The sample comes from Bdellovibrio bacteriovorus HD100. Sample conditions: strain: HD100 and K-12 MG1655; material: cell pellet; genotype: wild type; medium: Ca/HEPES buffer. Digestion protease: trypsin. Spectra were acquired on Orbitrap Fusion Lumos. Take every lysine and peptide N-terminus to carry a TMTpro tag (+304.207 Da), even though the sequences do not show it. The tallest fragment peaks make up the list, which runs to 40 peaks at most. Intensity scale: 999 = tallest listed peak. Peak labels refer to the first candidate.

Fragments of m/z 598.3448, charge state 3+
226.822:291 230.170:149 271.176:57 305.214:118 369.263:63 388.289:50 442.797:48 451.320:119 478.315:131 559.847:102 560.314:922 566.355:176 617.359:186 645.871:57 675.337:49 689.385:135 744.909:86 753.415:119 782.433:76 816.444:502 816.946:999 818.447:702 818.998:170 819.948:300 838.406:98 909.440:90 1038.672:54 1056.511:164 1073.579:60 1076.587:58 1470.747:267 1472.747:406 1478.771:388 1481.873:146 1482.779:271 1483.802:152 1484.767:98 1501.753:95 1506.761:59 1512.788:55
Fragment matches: y5 at 560.314 | y6 at 675.337 | y7 at 838.406 | y8 at 909.440 | y9 at 1056.511 | b1(2+) at 369.263 | b2(2+) at 442.797 | b3(2+) at 478.315 | b4(2+) at 559.847 | b5(2+) at 617.359 | b6(2+) at 645.871 | b7(2+) at 689.385 | b8(2+) at 753.415 | y2-NH3 at 271.176 | b8-NH3(2+) at 744.909 | whole tag at 305.214
Best candidate: KFAYDGSQLR (confidence 0.99)
Mods: only the fixed ones; Formula: C69[13C]14H131N17[15N]4O22; Monoisotopic mass: 1792.0129 Da; Precursor mass error: -0.2 ppm; Matched intensity: 30%; Source protein: DUF366 domain-containing protein (Bd2230, Q6MKZ6); Protein's organism: Bdellovibrio bacteriovorus; Measured neutral mass: 1792.013 Da